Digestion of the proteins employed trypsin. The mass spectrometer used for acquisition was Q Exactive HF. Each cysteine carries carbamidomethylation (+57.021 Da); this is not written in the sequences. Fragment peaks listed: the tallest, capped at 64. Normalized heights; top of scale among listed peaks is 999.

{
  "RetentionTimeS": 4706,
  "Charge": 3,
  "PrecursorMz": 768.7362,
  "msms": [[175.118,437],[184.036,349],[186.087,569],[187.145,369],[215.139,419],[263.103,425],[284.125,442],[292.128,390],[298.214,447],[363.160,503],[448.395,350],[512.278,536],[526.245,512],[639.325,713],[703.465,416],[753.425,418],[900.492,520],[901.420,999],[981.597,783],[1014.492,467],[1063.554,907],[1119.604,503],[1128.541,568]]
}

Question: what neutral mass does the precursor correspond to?
With 1.00728 as the proton mass, (m/z − 1.00728) × 3 = 2303.187 Da.

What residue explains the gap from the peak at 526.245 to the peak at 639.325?
The interval measures 113.080 and matches leucine or isoleucine (L/I), residue mass 113.084.

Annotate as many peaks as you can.
m/z 512.278: y4
m/z 753.425: y6 +LQ
m/z 900.492: y7 +F
m/z 1063.554: y8 +Y
m/z 526.245: b4
m/z 639.325: b5 +I
m/z 901.420: b7 +FD
m/z 1014.492: b8 +I
m/z 1128.541: b9 +N
m/z 263.103: int(FD)

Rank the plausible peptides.
HM(+15.99)QIIFDINLYFLQHVEK
Match confidence: 99%

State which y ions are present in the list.
y4, y6, y7 and y8.

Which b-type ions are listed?
b4, b5, b7, b8 and b9.

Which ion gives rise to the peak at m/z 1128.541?
What appears at m/z 1128.541 is b9, namely the first 9 residues (HMQIIFDIN), charge 1+.

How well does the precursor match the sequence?
The calculated m/z is 768.7330, so the error is +4.1 ppm.